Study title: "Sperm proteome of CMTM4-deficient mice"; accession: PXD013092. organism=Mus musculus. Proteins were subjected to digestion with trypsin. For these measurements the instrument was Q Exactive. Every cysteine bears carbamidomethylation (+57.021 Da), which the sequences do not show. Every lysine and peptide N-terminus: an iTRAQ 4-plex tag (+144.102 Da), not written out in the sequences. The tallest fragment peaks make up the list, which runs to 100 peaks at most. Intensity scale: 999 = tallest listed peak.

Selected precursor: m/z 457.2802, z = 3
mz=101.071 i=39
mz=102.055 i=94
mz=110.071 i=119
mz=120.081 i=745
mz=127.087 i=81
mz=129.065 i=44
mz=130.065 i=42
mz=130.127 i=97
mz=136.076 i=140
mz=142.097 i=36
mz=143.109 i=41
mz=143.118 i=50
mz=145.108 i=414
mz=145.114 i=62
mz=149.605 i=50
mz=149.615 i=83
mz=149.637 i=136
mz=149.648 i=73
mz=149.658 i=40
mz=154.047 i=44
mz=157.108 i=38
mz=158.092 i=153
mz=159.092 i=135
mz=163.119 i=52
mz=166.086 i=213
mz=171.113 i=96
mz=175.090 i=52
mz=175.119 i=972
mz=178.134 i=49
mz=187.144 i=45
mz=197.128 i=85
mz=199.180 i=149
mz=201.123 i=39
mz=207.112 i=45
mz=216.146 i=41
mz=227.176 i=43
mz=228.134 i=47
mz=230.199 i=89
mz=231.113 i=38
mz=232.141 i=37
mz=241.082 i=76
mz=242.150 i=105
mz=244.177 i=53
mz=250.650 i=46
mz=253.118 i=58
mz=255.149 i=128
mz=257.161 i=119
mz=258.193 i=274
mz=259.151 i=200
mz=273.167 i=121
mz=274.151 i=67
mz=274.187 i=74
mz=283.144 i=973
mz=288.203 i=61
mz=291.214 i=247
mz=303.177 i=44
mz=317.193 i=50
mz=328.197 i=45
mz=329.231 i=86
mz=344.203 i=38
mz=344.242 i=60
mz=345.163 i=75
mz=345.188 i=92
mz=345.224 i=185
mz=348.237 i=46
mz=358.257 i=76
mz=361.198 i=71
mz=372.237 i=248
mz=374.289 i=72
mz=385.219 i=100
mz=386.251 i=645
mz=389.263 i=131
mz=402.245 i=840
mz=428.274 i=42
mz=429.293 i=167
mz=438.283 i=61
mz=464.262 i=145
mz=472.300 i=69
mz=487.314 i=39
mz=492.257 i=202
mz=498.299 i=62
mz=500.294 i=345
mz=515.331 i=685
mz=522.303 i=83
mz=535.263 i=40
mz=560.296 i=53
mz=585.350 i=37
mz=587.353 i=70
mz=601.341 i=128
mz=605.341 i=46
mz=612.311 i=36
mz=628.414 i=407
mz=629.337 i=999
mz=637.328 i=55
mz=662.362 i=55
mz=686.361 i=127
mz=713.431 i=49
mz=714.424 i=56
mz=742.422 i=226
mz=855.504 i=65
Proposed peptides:
* NLQEILIGAVR - confident
Mods: only the fixed ones | Chemical formula: C58[13C]3H108N17[15N]O17 | Precursor error: -1.7 ppm | Intensity explained: 49% | Cleavages seen: 10 of 10 | Protein: Epidermal growth factor receptor (Egfr, Q01279) | Species: Mus musculus
Fragment assignments: Q immonium = 101.07, E immonium = 102.06, int(GA) = 129.07, int(IG-CO) = 143.12, whole tag = 145.11, y1-H2O = 157.11, y1-NH3 = 158.09, int(IG) = 171.11, y1 = 175.12, int(IL-CO) = 199.18, int(IL) = 227.18, int(GAV) = 228.13, int(LQ) = 242.15, y2-NH3 = 257.16, b1 = 259.15, y2 = 274.19, y3-NH3 = 328.20, a2 = 344.24, y3 = 345.22, b2 = 372.24, y4-NH3 = 385.22, y4 = 402.25, a3 = 472.30, y5-NH3 = 498.30, b3 = 500.29, y5 = 515.33, a4 = 601.34, b4-NH3 = 612.31, y6 = 628.41, b4 = 629.34, a5 = 714.42, b5 = 742.42, b6 = 855.50